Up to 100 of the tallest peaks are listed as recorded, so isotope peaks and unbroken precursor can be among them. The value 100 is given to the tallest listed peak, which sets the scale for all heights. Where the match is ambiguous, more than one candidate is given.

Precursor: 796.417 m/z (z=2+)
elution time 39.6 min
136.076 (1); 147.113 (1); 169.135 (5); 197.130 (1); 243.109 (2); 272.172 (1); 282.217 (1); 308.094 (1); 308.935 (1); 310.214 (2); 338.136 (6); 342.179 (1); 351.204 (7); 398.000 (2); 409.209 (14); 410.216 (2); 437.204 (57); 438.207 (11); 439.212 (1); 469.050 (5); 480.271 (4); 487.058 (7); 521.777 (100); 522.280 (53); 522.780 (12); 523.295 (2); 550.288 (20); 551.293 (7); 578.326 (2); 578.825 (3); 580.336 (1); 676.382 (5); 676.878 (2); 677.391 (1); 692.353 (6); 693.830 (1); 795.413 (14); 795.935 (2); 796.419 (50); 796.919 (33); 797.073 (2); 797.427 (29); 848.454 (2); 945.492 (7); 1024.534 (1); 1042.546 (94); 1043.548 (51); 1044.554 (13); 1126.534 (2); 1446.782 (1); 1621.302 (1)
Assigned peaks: y2 +PR = 272.172, y4 +AH = 480.271, y6 +PD = 692.353, y9 +PGV = 945.492, y10 +P = 1042.546, y10++ = 521.777, y11++ +I = 578.326, y13++ +PV = 676.382, b3 +(pyro)-QEP = 338.136, b4 +V = 437.204, b5 +I = 550.288, y10-H2O = 1024.534, a4 = 409.209, precursor++ = 796.419, internal PV-CO = 169.135, internal PV = 197.130, internal PVI = 310.214, internal PPGV = 351.204, a4 M+1 = 410.216, b4 M+1 = 438.207, b4 M+2 = 439.212, y10++ M+1 = 522.280, y10++ M+2 = 522.780, b5 M+1 = 551.293, y13++ M+1 = 676.878, precursor++ M+1 = 796.919, precursor++ M+2 = 797.427, y10 M+1 = 1043.548, y10 M+2 = 1044.554
Proposed peptide: (pyro)-QEPVIPPGVPDAHPR (prob. 0.99)
Elemental formula: C72H110N20O21
Theoretical neutral mass: 1590.8154 Da
Species: Homo sapiens
Order not fixed by the main ion series: Q1-E2, P7-V9, P10-D11, A12-H13, P14-R15

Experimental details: Organism(s): Homo sapiens. How were the ions fragmented? By HCD.